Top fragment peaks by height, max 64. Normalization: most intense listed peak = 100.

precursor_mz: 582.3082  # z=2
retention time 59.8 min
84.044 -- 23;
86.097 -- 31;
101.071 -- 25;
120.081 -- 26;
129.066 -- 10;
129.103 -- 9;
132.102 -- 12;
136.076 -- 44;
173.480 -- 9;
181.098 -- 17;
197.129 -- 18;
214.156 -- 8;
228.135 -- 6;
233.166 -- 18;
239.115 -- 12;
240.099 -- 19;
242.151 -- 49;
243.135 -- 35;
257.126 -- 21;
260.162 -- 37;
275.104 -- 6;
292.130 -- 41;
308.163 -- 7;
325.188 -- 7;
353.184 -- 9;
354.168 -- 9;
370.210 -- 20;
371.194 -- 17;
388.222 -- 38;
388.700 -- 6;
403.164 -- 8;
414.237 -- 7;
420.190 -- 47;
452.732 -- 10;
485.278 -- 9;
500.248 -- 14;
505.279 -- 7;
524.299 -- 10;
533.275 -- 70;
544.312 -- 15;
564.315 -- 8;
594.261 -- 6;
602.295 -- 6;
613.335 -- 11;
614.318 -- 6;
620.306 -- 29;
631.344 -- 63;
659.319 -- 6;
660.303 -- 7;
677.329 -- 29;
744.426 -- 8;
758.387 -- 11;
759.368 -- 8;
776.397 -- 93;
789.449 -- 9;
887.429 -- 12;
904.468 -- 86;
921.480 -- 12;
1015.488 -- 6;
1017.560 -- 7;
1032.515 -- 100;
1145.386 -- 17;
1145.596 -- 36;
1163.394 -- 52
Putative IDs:
1. YQQISGVQQI (very high)
PTMs: none
Calculated monoisotopic mass: 1162.5982 Da
Precursor mass error: +3.1 ppm
Explained intensity: 67%
Backbone bonds with an ion: 8 of 9
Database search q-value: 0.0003
Organism: Homo sapiens
Observed mass: 1162.602 Da
Stretches of unproven order: Y1-Q2
Peak identities: [(1032.515, "b(9)"), (776.397, "b(7)"), (533.275, "b(4)"), (631.344, "y(6)"), (242.151, "y(2)-H2O"), (420.190, "b(3)"), (136.076, "immonium Y"), (292.130, "b(2)"), (388.222, "y(3)"), (260.162, "y(2)"), (243.135, "y(2)-NH3"), (86.097, "immonium L/I"), (620.306, "b(5)"), (677.329, "b(6)"), (101.071, "immonium Q"), (84.044, "immonium Q-NH3"), (257.126, "internal QQ"), (370.210, "y(3)-H2O"), (371.194, "y(3)-NH3"), (544.312, "y(5)"), (132.102, "y(1)"), (887.429, "b(8)-NH3"), (613.335, "y(6)-H2O"), (758.387, "b(7)-H2O"), (744.426, "y(7)"), (759.368, "b(7)-NH3"), (403.164, "b(3)-NH3"), (505.279, "a(4)"), (660.303, "b(6)-NH3"), (602.295, "b(5)-H2O"), (614.318, "y(6)-NH3"), (659.319, "b(6)-H2O"), (275.104, "b(2)-NH3"), (228.135, "internal VQ"), (1015.488, "b(9)-NH3")]

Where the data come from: Taxon: Homo sapiens. The sample: run type: fraction series; strain: SK-N-MC expressing HLA-A*02:01; material: cells; health: Ewing sarcoma; treatment: untreated; extract: HLA class I peptides (bb7.2 immunoprecipitation); fraction: 6. Digestion enzyme: none used. Instrument used: Orbitrap Fusion.